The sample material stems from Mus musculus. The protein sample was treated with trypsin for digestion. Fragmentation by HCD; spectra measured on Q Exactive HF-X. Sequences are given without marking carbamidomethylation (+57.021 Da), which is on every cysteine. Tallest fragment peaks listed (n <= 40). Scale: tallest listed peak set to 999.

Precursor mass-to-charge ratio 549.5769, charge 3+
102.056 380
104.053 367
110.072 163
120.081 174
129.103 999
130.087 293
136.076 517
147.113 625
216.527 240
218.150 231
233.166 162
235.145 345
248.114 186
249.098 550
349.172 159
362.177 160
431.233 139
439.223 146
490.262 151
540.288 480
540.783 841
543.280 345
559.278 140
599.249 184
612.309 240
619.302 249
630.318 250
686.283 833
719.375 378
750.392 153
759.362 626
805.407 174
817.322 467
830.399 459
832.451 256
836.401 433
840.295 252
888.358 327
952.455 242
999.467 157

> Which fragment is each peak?
147.11 [y1]; 439.22 [y3]; 599.25 [y4]; 686.28 [y5]; 817.32 [y6]; 888.36 [y7]; 630.32 [b6]; 759.36 [b7]; 830.40 [b8]; 129.10 [y1-H2O]; 130.09 [y1-NH3]; 612.31 [b6-H2O]; 102.06 [Imm-E]; 104.05 [Imm-M]; 136.08 [Imm-Y]

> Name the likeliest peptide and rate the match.
LRGDTSEAMSCYEK, probability 0.99

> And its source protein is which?
Interferon induced protein with tetratricopeptide repeats 1B like 2 (Ifit1bl2, Q3U687), residues 441 to 454.

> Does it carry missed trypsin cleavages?
Yes; the enzyme missed 1, after R2.